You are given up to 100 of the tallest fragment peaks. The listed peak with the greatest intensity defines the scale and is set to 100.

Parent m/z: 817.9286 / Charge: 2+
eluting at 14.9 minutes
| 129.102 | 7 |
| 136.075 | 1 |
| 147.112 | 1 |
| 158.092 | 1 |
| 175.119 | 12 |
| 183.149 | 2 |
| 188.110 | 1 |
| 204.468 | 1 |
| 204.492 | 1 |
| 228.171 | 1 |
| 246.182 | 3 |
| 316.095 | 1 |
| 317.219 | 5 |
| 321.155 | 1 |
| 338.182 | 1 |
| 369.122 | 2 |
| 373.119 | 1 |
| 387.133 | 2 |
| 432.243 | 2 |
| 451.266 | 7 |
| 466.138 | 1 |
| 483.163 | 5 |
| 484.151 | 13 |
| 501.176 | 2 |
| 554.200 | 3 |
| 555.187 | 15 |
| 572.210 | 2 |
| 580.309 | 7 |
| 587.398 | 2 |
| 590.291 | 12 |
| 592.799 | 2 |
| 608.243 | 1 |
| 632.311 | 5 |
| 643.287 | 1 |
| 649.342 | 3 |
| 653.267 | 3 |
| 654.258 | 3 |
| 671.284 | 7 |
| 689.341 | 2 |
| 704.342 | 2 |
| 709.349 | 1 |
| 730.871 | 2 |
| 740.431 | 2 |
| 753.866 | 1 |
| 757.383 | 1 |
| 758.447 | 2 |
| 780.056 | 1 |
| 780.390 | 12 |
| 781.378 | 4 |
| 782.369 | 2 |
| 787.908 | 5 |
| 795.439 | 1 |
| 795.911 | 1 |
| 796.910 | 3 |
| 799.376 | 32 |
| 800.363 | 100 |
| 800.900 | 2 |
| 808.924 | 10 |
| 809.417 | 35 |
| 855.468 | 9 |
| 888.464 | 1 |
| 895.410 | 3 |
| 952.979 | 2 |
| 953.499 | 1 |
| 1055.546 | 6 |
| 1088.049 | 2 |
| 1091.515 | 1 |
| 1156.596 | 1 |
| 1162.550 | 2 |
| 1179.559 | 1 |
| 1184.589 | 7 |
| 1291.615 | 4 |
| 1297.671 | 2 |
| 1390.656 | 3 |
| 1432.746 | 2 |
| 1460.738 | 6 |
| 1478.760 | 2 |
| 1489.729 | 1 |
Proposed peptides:
1. KVVEAGRDAEELYR, secure, 99%
Mods: none
Molecular formula: C70H115N21O24
Mass error: +0.2 ppm
Explained intensity: 37%
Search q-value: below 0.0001
Observed mass: 1633.843 Da
Order taken from the database: K1-V2, V3-E4, A5-R7
Annotation:
- imm(Y), 136.075
- y1-NH3, 158.092
- y1, 175.119
- b2, 228.171
- y2-NH3, 321.155
- y2, 338.182
- y3, 451.266
- y4, 580.309
- y10++, 590.291
- b11++, 592.799
- b12++, 649.342
- y12++, 704.342
- y5, 709.349
- b13++, 730.871
- y6, 780.390
- p-H2O++, 808.924
- p-NH3++, 809.417
- b8, 855.468
- y7, 895.410
- b10, 1055.546
- y9-NH3, 1091.515
- a11, 1156.596
- y10-NH3, 1162.550
- b11, 1184.589
- b12, 1297.671
- y12-NH3, 1390.656
- a13, 1432.746
- b13, 1460.738
- y13-NH3, 1489.729

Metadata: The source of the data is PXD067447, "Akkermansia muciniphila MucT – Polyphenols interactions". Sample from Akkermansia muciniphila ATCC BAA-835. Proteins were proteolysed with trypsin. Tandem mass spectra were obtained on Orbitrap Exploris 480 by means of HCD fragmentation.